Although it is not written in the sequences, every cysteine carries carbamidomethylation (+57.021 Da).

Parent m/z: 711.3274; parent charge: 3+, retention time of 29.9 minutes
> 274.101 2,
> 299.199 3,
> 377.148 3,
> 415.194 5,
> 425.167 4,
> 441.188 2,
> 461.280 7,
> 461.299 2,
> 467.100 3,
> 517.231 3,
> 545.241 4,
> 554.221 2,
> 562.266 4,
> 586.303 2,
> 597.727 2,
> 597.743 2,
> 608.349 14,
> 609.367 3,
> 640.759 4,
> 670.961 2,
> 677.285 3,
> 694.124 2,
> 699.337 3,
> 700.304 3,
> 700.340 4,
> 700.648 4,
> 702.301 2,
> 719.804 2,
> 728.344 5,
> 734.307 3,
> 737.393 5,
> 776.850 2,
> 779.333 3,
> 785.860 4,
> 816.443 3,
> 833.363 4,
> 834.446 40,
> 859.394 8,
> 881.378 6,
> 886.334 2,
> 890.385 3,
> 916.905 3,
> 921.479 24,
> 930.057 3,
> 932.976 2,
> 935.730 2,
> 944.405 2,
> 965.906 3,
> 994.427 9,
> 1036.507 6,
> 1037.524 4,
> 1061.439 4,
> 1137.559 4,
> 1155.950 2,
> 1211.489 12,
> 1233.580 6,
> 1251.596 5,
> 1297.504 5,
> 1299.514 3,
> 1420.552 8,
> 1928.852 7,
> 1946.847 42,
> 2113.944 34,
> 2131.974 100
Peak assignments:
y4 461.280
y5 +F 608.349
y6 +E 737.393
y7 +P 834.446
y8 +S 921.479
y9 +D 1036.507
y10 +T 1137.559
y11 +N 1251.596
y13++ +GF 728.344
y14++ +D 785.860
y15++ +F 859.394
y16++ +D 916.905
y17 +N 1946.847
b4 415.194
b5 +F 562.266
b6 +D 677.285
b7 +G 734.307
b8 +F 881.378
b8++ 441.188
b11 +NTD 1211.489
y7-H2O 816.443
y11-H2O 1233.580
y14-H2O++ 776.850
y17-H2O 1928.852
b5-NH3 545.241
b11-NH3++ 597.743
b12-H2O++ 640.759
prec 2131.974
internal-NDF 377.148
Best candidate: GKNDFDGFNTDSPEFGRTK
Match confidence: almost certain
Not ruled out: none
Precursor error: -0.1 ppm
Matched intensity: 70%
Bonds covered: 14 of 18
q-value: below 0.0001
Precursor neutral mass: 2130.960 Da
Residues the ladder does not order: G1-K2, G16-K19

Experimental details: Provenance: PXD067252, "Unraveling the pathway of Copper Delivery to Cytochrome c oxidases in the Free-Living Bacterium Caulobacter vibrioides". Species of origin: Caulobacter vibrioides NA1000. Conditions of this sample: strain: NA1000; material: whole cells. Peptides were generated by digestion with trypsin. Acquisition was done on timsTOF Pro.